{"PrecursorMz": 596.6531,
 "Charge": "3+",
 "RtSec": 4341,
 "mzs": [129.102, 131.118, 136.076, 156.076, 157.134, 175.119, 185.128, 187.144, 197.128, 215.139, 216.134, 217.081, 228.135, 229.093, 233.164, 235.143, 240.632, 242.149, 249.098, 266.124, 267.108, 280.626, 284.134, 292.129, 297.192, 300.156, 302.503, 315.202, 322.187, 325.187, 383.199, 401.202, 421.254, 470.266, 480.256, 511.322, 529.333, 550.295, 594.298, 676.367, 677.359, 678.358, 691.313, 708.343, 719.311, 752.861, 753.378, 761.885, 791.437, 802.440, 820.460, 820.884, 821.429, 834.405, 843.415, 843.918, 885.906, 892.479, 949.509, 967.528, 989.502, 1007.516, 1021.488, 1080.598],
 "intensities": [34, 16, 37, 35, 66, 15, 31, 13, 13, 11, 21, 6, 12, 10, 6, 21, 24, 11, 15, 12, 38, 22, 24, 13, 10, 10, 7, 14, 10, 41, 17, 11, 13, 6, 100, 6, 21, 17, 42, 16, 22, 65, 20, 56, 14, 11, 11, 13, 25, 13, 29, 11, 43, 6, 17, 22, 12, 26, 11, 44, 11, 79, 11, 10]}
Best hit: SKVTIFSGFLNNPVQH
Assignment confidence: 0.99
Modifications: none
Calculated mass: 1786.9366 Da
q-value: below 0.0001
Organism: Nasonia vitripennis
Fragment matches: 156.076 y1 | 187.144 internal TI-CO | 197.128 internal PV | 215.139 internal TI | 216.134 b2 | 228.135 internal LN | 229.093 internal NN | 240.632 y4^2 | 266.124 y2-H2O | 267.108 y2-NH3 | 284.134 y2 | 292.129 internal FSG | 297.192 b3-H2O | 315.202 b3 | 325.187 internal PVQ | 383.199 y3 | 480.256 y4 | 511.322 b5-H2O | 529.333 b5 | 594.298 y5 | 691.313 y6-NH3 | 708.343 y6 | 802.440 b8-H2O | 820.460 b8 | 821.429 y7 | 949.509 b9-H2O | 967.528 b9 | 1080.598 b10

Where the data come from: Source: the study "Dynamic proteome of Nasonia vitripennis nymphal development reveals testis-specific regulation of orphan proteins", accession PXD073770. The sample was sourced from Nasonia vitripennis. The digestion used trypsin. Instrument | Q Exactive HF.